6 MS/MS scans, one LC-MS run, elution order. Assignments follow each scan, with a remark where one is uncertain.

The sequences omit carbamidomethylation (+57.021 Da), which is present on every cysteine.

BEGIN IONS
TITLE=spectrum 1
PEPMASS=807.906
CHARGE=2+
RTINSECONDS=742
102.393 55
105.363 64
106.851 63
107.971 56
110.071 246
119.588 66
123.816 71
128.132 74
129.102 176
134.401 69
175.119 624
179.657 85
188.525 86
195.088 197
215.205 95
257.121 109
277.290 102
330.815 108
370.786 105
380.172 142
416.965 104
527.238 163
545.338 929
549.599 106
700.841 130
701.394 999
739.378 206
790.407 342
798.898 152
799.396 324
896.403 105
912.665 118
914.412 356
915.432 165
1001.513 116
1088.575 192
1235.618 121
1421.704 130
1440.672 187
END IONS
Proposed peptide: HGGGAFSGKDPSKVDR, 0.90
Monoisotopic mass: 1613.7910 Da
Fragment matches:
H immonium	110.071
y1+	175.119
b2+	195.088
b5+	380.172
b6+	527.238
y6+	701.394
y15++	739.378
precursor-H2O++	798.898
b9+	799.396
b10-H2O+	896.403
b10+	914.412
y10+	1088.575
y11+	1235.618
b15+	1440.672

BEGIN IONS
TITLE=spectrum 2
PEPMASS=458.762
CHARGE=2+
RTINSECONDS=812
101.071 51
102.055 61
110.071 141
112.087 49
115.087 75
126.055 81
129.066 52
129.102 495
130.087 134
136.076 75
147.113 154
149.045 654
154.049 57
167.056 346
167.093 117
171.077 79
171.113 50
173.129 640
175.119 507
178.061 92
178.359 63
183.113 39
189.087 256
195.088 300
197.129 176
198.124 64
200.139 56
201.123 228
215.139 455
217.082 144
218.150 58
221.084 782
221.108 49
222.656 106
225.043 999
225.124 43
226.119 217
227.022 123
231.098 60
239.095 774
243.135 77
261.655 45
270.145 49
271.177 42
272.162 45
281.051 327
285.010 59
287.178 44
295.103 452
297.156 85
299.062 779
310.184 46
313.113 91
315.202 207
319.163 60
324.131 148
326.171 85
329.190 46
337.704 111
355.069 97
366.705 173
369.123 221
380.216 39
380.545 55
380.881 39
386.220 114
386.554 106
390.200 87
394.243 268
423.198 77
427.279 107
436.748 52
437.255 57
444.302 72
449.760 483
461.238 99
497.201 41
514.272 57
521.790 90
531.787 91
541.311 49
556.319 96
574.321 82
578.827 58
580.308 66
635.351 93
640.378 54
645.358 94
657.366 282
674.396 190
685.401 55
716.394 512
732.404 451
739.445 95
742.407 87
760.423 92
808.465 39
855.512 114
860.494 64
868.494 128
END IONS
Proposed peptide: TVAAIAAGDK, 0.90
Monoisotopic mass: 915.5025 Da
Fragment matches:
y1-H2O+	129.102
y1-NH3+	130.087
y1+	147.113
a2+	173.129
b2-H2O+	183.113
b2+	201.123
b3+	272.162
y3+	319.163
y4+	390.200
precursor-H2O++	449.760
y5+	461.238
y6+	574.321
y7+	645.358
y8+	716.394
Probably co-isolated: GHEVVAVVRDPAK, 3+, precursor 459.59. Ions: b2+ 195.088, y2+ 218.150, y3+ 315.202, b3+ 324.131, b4+ 423.198, y6+ 685.401, y8+ 855.512

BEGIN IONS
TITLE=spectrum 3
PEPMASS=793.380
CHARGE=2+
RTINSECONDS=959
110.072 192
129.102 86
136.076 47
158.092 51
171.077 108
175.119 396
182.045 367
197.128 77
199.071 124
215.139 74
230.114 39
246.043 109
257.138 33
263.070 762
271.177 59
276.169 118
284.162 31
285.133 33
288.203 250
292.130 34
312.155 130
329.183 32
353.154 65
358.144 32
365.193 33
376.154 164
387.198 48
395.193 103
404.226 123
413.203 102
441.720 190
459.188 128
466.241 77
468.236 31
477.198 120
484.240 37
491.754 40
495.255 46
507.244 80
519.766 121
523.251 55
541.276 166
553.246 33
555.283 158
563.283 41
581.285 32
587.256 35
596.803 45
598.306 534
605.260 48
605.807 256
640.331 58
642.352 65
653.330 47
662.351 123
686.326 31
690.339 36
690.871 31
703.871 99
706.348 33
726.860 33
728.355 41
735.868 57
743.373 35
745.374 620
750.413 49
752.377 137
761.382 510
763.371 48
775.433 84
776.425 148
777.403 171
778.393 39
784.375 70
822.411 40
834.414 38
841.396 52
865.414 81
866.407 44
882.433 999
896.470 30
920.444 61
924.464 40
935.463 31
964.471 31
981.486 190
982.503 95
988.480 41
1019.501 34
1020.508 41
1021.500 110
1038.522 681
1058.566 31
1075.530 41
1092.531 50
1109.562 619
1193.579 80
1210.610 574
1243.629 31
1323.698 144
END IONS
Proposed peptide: DM(+15.99)LTAGVHFGHQTR, 0.99
Monoisotopic mass: 1584.7467 Da
Fragment matches:
H immonium	110.072
y1-NH3+	158.092
y1+	175.119
internal LT-H2O	197.128
b2-CH4SO+	199.071
internal LT	215.139
internal QT	230.114
internal HF-CO	257.138
b2+	263.070
y2+	276.169
internal HF	285.133
b3-CH4SO+	312.155
internal TAGV	329.183
b3-H2O+	358.144
internal AGVH	365.193
b3+	376.154
y3-NH3+	387.198
y3+	404.226
b4-CH4SO+	413.203
y7++	441.720
b4-H2O+	459.188
b4+	477.198
b5-CH4SO+	484.240
y9++	519.766
y10++	555.283
y5-NH3+	581.285
y11-H2O++	596.803
y5+	598.306
b6+	605.260
y11++	605.807
b7-CH4SO+	640.331
y12++	662.351
y13-CH4SO++	703.871
y13-H2O++	726.860
y6-NH3+	728.355
y13++	735.868
y6+	745.374
precursor-CH4SO++	761.382
precursor-H2O++	784.375
b8+	841.396
y7-NH3+	865.414
y7+	882.433
b9-CH4SO+	924.464
y8-NH3+	964.471
b10-CH4SO+	981.486
y9-H2O+	1020.508
y9-NH3+	1021.500
y9+	1038.522
y10-NH3+	1092.531
y10+	1109.562
y11-NH3+	1193.579
y11+	1210.610
y12+	1323.698

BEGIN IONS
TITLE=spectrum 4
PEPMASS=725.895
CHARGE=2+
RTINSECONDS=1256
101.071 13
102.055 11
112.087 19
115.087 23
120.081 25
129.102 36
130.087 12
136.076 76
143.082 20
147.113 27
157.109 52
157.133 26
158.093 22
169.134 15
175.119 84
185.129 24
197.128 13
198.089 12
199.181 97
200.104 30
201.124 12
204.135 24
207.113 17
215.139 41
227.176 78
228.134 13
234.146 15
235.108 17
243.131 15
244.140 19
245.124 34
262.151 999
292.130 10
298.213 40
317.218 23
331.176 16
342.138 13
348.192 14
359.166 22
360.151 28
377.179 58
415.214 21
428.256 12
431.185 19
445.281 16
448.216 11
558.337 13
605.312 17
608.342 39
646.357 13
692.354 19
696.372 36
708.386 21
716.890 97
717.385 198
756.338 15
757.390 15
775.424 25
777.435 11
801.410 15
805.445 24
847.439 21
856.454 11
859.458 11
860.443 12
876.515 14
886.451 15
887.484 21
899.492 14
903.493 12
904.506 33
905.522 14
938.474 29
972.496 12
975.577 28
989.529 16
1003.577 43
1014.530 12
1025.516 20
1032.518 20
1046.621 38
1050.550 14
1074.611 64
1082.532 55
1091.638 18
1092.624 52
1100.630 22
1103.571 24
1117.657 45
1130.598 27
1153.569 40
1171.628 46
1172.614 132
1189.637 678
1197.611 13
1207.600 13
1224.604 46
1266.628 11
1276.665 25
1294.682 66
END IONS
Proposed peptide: RPFYQIVVADSR, 0.99
Monoisotopic mass: 1449.7728 Da
Fragment matches:
Q immonium	101.071
R-NH3 immonium	112.087
F immonium	120.081
Y immonium	136.076
y1-H2O+	157.109
y1-NH3+	158.093
y1+	175.119
y2-H2O+	244.140
y2-NH3+	245.124
y2+	262.151
internal YQ	292.130
y3-H2O+	359.166
y3-NH3+	360.151
y3+	377.179
y4-NH3+	431.185
y4+	448.216
y6+	646.357
b5+	692.354
precursor-H2O++	716.890
precursor-NH3++	717.385
b6+	805.445
a7+	876.515
b7+	904.506
a8+	975.577
b8+	1003.577
a9+	1046.621
y9+	1050.550
b9+	1074.611
b10-H2O+	1171.628
b10-NH3+	1172.614
b10+	1189.637
b11+	1276.665
y11+	1294.682

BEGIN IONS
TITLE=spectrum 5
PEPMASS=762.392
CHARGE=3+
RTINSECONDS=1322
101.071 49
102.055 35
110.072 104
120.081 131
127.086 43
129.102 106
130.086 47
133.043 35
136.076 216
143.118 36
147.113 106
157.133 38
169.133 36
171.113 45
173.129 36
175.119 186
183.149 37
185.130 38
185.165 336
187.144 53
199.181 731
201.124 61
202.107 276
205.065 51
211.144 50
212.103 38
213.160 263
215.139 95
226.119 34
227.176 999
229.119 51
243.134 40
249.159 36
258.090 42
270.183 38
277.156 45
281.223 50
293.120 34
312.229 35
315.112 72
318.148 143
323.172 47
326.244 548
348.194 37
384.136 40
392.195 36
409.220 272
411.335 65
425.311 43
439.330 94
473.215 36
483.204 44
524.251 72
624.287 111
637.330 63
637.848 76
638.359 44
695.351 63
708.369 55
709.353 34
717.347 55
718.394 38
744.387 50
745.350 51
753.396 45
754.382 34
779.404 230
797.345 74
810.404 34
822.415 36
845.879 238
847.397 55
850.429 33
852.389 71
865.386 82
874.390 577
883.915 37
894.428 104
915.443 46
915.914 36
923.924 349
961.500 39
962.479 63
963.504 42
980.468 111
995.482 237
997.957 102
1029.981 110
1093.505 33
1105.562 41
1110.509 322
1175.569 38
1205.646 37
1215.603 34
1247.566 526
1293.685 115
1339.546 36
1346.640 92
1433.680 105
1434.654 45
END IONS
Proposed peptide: LLVIVGPCSVHDTDAALDYAR, 0.50 / LLVIVGPCSVHDTDAAIDYAR, 0.50
Fragment matches for the first candidate:
H immonium	110.072
C(cam) immonium	133.043
Y immonium	136.076
internal AL-CO	157.133
y1+	175.119
internal AL	185.130
internal LV-CO	185.165
a2+	199.181
internal LD-CO	201.124
internal LV	213.160
b2+	227.176
internal LD	229.119
internal PC	258.090
internal IVG	270.183
internal VIV	312.229
internal GPC	315.112
b3+	326.244
y3-NH3+	392.195
y3+	409.220
a4+	411.335
internal LVIV	425.311
b4+	439.330
y4+	524.251
y11++	624.287
y5+	637.330
y6+	708.369
y7+	779.404
y14++	797.345
y15++	845.879
y16-H2O++	865.386
y16++	874.390
y8+	894.428
y17++	923.924
y18++	980.468
y9+	995.482
y10+	1110.509
y11+	1247.566
y12+	1346.640
y13+	1433.680

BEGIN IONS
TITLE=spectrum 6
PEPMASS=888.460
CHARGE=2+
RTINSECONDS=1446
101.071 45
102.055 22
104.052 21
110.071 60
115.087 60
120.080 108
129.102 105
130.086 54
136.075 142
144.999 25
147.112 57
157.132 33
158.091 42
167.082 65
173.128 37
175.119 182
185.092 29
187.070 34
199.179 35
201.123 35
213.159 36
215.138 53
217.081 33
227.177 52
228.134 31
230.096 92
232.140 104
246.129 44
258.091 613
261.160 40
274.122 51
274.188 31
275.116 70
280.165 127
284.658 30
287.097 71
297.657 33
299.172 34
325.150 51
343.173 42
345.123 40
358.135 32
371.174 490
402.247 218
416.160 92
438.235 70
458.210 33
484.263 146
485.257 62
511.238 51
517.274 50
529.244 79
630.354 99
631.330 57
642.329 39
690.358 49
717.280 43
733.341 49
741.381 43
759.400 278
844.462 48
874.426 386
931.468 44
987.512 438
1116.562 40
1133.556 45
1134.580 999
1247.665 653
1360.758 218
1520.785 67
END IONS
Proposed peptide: ASPCIIFIDEIDAVGR, 0.90
Monoisotopic mass: 1774.8924 Da
Fragment matches:
E immonium	102.055
F immonium	120.080
y1-NH3+	158.091
internal SP-H2O	167.082
y1+	175.119
internal SP	185.092
internal DA	187.070
internal II-CO	199.179
internal II	227.177
a3+	228.134
internal PC-CO	230.096
y2+	232.140
internal CI-CO	246.129
internal PC	258.091
internal IF	261.160
internal CI	274.122
internal SPC	345.123
internal PCI	371.174
y4+	402.247
b4+	416.160
internal SPCI	458.210
internal PCII	484.263
y9-H2O++	485.257
b5-H2O+	511.238
y5+	517.274
b5+	529.244
y6+	630.354
internal PCIIF	631.330
b6+	642.329
y7+	759.400
y8+	874.426
y9+	987.512
y10-H2O+	1116.562
y10+	1134.580
y11+	1247.665
y12+	1360.758
y13+	1520.785

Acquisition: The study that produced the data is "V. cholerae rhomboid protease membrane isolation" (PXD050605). The sample material stems from Vibrio cholerae O1 biovar El Tor str. N16961. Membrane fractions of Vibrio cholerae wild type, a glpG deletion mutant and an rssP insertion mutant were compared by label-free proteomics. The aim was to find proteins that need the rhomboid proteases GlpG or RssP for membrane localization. Proteins were subjected to digestion with trypsin. Recorded on Orbitrap Fusion Lumos.